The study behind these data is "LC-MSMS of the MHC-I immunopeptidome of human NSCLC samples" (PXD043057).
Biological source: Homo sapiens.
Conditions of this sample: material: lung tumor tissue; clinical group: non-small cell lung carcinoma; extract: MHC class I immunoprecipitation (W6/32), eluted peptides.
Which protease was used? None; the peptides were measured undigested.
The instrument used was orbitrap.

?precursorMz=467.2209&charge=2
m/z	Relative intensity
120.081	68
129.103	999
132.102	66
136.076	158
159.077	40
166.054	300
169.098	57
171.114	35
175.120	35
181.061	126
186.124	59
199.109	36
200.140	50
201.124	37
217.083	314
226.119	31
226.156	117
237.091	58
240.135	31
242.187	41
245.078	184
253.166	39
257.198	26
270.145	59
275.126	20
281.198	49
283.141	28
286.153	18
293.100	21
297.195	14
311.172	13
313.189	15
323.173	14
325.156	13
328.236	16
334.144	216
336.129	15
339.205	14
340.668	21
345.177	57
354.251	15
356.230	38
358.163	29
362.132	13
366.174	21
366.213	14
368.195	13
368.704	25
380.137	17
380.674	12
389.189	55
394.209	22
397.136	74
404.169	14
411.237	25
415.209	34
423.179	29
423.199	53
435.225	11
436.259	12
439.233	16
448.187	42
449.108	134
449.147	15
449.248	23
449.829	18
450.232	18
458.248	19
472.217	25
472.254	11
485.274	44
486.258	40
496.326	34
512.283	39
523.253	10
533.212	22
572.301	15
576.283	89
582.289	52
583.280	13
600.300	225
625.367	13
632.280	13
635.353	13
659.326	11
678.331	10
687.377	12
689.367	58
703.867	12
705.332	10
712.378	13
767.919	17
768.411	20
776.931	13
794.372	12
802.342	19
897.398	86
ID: DEIKNPAM[+15.9949]
Confidence: 99%
Runners-up: -
Modified residues: oxidation on M8
Theoretical neutral mass: 932.4273 Da
Error: -0.1 ppm
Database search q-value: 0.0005
From protein: Arfaptin-1 (ARFIP1, P53367)
Residues: 115-122
Measured neutral mass: 932.427 Da
Residues whose order the peaks leave open: D1-E2
Fragment assignments:
217.083 → a2
166.054 → y1
600.300 → b5
334.144 → y3
245.078 → b2
576.283 → y5
270.145 → y3-CH4SO
237.091 → y2
689.367 → y6
582.289 → b5-H2O
485.274 → internal-EIKN
448.187 → y4
486.258 → b4
512.283 → y5-CH4SO
356.230 → internal-IKN
358.163 → b3
283.141 → internal-NPA
411.237 → internal-KNPA
340.668 → b6-NH3^2
625.367 → y6-CH4SO
583.280 → b5-NH3
435.225 → precursor-CH4SO^2